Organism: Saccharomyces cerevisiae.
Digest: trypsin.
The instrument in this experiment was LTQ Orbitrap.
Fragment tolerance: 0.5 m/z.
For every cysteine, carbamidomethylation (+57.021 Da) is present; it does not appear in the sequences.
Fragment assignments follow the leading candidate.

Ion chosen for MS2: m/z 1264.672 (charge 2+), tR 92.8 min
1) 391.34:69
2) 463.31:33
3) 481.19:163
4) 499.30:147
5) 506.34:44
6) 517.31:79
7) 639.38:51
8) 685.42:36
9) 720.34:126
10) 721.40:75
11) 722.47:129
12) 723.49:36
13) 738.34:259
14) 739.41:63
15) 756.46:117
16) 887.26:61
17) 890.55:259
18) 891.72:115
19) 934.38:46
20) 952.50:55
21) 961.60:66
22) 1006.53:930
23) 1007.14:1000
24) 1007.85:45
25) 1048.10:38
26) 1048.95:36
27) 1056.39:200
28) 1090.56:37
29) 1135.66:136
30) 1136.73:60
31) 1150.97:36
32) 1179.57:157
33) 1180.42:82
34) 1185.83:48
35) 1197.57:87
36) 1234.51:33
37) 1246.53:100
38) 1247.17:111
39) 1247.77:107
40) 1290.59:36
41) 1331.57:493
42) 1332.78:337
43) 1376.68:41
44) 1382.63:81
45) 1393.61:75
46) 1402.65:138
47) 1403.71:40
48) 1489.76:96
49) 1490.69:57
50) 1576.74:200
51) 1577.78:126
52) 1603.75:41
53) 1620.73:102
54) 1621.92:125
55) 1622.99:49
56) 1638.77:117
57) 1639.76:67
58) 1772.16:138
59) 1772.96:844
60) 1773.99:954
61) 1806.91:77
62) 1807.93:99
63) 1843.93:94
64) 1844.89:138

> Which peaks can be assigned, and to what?
ion	m/z
y6	722.47
y8 +PA	890.55
y9 +A	961.60
y11 +SS	1135.66
y12 +V	1234.51
y13 +P	1331.57
y14 +A	1402.65
y15 +S	1489.76
y16 +S	1576.74
y18 +PV	1772.96
y18++	887.26
y19 +A	1843.93
y21++ +PA	1006.53
y22++ +V	1056.39
y25++ +GTT	1185.83
b6	517.31
b8 +PA	685.42
b9 +A	756.46
b11 +PV	952.50
b14 +SSA	1197.57
b16 +PV	1393.61
b19 +SSA	1638.77
b21 +PA	1806.91
b6-H2O	499.30
b9-H2O	738.34
b11-H2O	934.38
b14-H2O	1179.57
b16-NH3	1376.68
b19-H2O	1620.73
y6 isotope	723.49
b9-H2O isotope	739.41
y8 isotope	891.72
y11 isotope	1136.73
b14-H2O isotope	1180.42
y14 isotope	1403.71
y15 isotope	1490.69
y16 isotope	1577.78
b19 isotope	1639.76
y18 isotope	1773.99
b21 isotope	1807.93

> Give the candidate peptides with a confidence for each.
#1 TGGTTVPAAPVSSAPVSSAPAPLDPFK(+6)	secure, 99%

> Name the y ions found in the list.
y6, y8, y9, y11, y12, y13, y14, y15, y16, y18, y19, y21, y22 and y25.

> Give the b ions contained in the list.
b6, b8, b9, b11, b14, b16, b19 and b21.